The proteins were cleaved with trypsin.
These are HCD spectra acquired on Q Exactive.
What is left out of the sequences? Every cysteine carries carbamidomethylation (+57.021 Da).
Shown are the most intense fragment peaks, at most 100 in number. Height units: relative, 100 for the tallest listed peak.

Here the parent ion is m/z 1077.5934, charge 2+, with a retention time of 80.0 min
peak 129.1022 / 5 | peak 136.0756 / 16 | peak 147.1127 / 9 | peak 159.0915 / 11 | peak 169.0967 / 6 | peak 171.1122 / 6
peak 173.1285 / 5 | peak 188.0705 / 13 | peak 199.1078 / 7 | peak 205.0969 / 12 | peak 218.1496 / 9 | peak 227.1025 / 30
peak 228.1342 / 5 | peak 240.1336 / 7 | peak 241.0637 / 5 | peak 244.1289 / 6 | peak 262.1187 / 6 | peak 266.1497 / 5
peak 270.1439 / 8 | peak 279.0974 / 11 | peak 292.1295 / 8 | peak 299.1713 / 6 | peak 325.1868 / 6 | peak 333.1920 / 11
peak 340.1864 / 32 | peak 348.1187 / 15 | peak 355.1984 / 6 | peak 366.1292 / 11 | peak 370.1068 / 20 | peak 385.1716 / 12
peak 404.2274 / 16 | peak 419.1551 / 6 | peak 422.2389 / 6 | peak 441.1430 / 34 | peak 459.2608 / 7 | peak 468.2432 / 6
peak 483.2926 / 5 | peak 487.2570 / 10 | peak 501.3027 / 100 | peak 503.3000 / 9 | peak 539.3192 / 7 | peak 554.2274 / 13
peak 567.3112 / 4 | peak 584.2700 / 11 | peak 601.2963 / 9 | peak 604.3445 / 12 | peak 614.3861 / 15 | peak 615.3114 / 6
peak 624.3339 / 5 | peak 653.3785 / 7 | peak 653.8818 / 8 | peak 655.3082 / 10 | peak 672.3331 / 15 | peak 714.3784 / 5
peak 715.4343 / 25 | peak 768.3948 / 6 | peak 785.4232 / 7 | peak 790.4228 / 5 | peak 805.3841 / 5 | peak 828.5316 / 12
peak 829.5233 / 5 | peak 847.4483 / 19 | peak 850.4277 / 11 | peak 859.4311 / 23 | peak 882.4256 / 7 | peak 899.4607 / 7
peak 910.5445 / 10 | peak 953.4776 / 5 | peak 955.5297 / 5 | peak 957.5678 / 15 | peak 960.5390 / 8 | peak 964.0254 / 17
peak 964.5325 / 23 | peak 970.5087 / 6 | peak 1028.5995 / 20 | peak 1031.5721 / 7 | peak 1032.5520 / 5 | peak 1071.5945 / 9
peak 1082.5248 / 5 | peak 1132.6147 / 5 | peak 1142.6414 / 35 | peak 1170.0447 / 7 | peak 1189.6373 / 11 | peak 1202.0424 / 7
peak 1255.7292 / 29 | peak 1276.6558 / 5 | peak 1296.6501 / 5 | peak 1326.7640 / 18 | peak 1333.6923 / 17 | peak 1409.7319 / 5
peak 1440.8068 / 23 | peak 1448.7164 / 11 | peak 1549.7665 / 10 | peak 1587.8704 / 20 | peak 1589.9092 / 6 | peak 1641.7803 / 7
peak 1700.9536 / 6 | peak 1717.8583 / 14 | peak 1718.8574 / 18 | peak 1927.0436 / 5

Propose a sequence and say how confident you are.
#1 GAVPELFNALNAEITLPSVAK, 0.99

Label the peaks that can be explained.
y1-H2O+ (129.1022), y1+ (147.1127), y2+ (218.1496), b3+ (228.1342), NAL internal (299.1713), b4+ (325.1868), PEL internal (340.1864), PSVA internal (355.1984), y5-H2O+ (483.2926), PELF internal (487.2570), y5+ (501.3027), a6+ (539.3192), b6+ (567.3112), PELFN internal (601.2963), y6+ (614.3861), PELFNA internal (672.3331), b7+ (714.3784), y7+ (715.4343), b9-NH3+ (882.4256), b9+ (899.4607), y9+ (957.5678), y18++ (964.0254), y18++ isotope (964.5325), y10+ (1028.5995), y11+ (1142.6414), y12+ (1255.7292), y13+ (1326.7640), y14+ (1440.8068), y15+ (1587.8704), y16+ (1700.9536), y18+ (1927.0436)
Probable co-eluting peptide: YDSAPATDGSGTALGWTVAWK (2+), giving b2+ (279.0974), y2+ (333.1920), b3+ (366.1292), y3+ (404.2274), y4+ (503.3000), y5+ (604.3445), y6+ (790.4228), y7+ (847.4483), y9+ (1031.5721), y10+ (1132.6147), y11+ (1189.6373), y13+ (1333.6923), y14+ (1448.7164), y15+ (1549.7665), y17+ (1717.8583)